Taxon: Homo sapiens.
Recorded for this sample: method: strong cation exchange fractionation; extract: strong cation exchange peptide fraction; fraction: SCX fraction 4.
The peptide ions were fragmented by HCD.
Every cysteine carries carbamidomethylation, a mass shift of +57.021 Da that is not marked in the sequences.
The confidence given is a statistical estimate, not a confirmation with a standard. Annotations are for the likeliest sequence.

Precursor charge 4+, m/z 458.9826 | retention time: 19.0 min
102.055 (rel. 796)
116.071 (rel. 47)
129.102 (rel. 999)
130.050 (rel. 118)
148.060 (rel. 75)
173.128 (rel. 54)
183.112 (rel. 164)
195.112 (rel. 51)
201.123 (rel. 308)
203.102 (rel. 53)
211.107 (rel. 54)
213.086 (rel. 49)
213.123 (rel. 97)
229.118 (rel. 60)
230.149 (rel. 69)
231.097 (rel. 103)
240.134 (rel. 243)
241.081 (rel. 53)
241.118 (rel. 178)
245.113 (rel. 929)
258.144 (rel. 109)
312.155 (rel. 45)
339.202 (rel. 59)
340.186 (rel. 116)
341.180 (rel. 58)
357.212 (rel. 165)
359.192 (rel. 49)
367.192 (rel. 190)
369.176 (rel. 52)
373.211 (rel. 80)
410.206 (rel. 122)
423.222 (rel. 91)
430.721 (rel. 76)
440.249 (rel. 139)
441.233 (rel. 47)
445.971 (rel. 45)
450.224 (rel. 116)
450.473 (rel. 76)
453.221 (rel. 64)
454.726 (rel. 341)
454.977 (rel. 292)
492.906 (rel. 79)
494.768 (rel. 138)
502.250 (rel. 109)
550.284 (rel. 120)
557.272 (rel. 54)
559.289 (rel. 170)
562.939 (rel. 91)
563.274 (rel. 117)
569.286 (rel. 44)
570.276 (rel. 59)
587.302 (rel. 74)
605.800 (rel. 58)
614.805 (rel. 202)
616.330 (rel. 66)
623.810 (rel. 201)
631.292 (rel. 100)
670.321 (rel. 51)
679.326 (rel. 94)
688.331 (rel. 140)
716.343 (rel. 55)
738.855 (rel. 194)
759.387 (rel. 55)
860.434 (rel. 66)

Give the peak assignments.
102.055 (immonium E); 130.050 (y1-H2O); 148.060 (y1); 173.128 (VT-CO internal); 183.112 (VT-H2O internal); 201.123 (VT internal); 203.102 (TE-CO internal); 211.107 (EV-H2O internal); 213.086 (TE-H2O internal); 229.118 (EV internal); 230.149 (a2); 231.097 (TE internal); 240.134 (b2-H2O); 241.118 (b2-NH3); 245.113 (y2); 258.144 (b2); 339.202 (b3-H2O); 340.186 (b3-NH3); 341.180 (EKT-H2O internal); 357.212 (b3); 359.192 (EKT internal); 373.211 (y3); 430.721 (y7²⁺); 440.249 (b4-H2O); 441.233 (b4-NH3); 454.726 (p-NH3⁴⁺); 454.977 (p-NH3⁴⁺+i); 492.906 (y12³⁺); 494.768 (y8²⁺); 502.250 (y4); 550.284 (y9-H2O²⁺); 559.289 (y9²⁺); 569.286 (b5-H2O); 570.276 (b5-NH3); 587.302 (b5); 614.805 (y10-H2O²⁺); 623.810 (y10²⁺); 631.292 (y5); 679.326 (y11-H2O²⁺); 688.331 (y11²⁺); 716.343 (b6); 738.855 (y12²⁺); 759.387 (y6); 860.434 (y7)

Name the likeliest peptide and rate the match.
KEVTEEEKTKEEKPE
Chance of being right: 0.99

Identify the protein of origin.
Histone deacetylase 1 (HDAC1, Q13547), residues 457 to 471.

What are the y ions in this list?
y1, y2, y3, y4, y5, y6, y7, y8, y9, y10, y11 and y12.

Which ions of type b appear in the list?
b2, b3, b5 and b6.

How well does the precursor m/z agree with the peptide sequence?
A theoretical m/z of 458.9836 puts the error at -2.1 ppm.